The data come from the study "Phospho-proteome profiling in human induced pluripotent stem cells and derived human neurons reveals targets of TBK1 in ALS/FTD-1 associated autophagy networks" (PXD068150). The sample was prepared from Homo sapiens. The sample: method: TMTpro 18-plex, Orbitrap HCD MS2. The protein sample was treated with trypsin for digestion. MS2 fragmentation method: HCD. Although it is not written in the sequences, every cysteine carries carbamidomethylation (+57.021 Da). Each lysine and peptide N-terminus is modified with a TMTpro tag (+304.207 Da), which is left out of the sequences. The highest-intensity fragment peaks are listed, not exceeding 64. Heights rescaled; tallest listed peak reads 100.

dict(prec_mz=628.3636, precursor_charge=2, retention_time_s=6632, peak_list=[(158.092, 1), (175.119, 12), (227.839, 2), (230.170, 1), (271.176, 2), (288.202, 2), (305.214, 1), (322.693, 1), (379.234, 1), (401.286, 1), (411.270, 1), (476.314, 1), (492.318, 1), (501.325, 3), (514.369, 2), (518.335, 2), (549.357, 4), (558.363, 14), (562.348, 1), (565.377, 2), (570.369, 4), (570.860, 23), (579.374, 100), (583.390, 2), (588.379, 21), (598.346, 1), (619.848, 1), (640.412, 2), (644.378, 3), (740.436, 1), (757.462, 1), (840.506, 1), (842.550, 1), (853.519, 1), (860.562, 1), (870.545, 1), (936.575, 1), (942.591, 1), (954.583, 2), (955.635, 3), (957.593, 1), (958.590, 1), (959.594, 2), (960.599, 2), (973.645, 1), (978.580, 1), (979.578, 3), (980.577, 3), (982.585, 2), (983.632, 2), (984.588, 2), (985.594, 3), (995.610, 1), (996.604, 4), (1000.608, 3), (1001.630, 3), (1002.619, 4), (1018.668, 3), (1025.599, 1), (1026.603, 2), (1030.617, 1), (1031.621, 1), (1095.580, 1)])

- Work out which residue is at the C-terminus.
  R = arginine.

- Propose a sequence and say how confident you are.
  GRGS(ph)LLLR 99%

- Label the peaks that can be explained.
  m/z 175.119: y(1)
m/z 288.202: y(2)
m/z 401.286: y(3)
m/z 514.369: y(4)
m/z 518.335: b(2)
m/z 158.092: y(1)-NH3
m/z 271.176: y(2)-NH3
m/z 583.390: y(5)-H3PO4
m/z 640.412: y(6)-H3PO4
m/z 644.378: b(4)-H3PO4
m/z 322.693: b(4)-H3PO4++
m/z 757.462: b(5)-H3PO4
m/z 379.234: b(5)-H3PO4++
m/z 870.545: b(6)-H3PO4
m/z 983.632: b(7)-H3PO4
m/z 492.318: b(7)-H3PO4++
m/z 579.374: precursor-H3PO4++
m/z 619.848: precursor-NH3++
m/z 305.214: whole tag

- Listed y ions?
  y1, y2, y3 and y4.

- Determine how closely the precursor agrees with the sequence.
  The mass error is -0.6 ppm, as the calculated m/z is 628.3640.

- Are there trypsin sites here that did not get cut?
  The enzyme failed to cut after R2, giving a count of 1.

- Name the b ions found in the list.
  b2.